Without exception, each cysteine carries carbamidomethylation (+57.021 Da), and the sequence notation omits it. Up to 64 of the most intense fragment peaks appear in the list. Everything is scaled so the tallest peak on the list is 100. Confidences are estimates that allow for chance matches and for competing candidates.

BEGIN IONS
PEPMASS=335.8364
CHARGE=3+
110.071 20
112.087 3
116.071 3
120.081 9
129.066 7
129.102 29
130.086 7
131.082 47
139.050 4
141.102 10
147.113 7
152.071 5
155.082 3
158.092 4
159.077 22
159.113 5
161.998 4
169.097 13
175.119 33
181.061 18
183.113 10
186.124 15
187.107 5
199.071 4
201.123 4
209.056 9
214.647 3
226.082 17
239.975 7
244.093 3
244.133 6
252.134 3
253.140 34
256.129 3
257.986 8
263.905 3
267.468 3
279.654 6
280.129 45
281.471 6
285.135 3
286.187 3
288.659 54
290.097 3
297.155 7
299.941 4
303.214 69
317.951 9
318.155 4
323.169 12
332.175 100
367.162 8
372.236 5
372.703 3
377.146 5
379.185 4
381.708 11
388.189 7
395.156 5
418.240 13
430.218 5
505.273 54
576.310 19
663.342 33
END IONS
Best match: ENVSASDKR (very high, 99%)
Matched intensity: 65%
Bond coverage: 7 of 8
Protein: DNA repair protein RAD50 (RAD50, Q92878)
Residues: 1171-1179
Species: Homo sapiens
Observed mass: 1004.487 Da
Cleavage: one end was not made by the enzyme
Order not fixed by the main ion series: E1-N2
Fragment annotation: 112.087 R-NH3 immonium | 131.082 int SA-CO | 158.092 y1-NH3 | 159.077 int SA | 159.113 int VS-CO | 169.097 int VS-H2O | 175.119 y1 | 187.107 int VS | 226.082 b2-H2O | 244.093 b2 | 244.133 y4-H2O++ | 253.140 y4++ | 279.654 y5-H2O++ | 286.187 y2-NH3 | 288.659 y5++ | 303.214 y2 | 323.169 y6-H2O++ | 332.175 y6++ | 372.703 y7-H2O++ | 381.708 y7++ | 418.240 y3 | 430.218 y8-NH3++ | 505.273 y4 | 576.310 y5 | 663.342 y6

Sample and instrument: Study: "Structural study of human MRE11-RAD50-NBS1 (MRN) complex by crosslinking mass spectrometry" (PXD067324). Sample from Homo sapiens. Recorded for this sample: material: purified recombinant MRN complex with ATM and DNA; strain: Expi293F (expression host); treatment: BS3 crosslinking with 80 bp dsDNA, ATP and ATM; extract: in-gel trypsin digest. The sample was digested using trypsin. Spectrometer: Orbitrap Exploris 480. Fragment m/z values are singly charged equivalents where a charge could be assigned, and as recorded otherwise.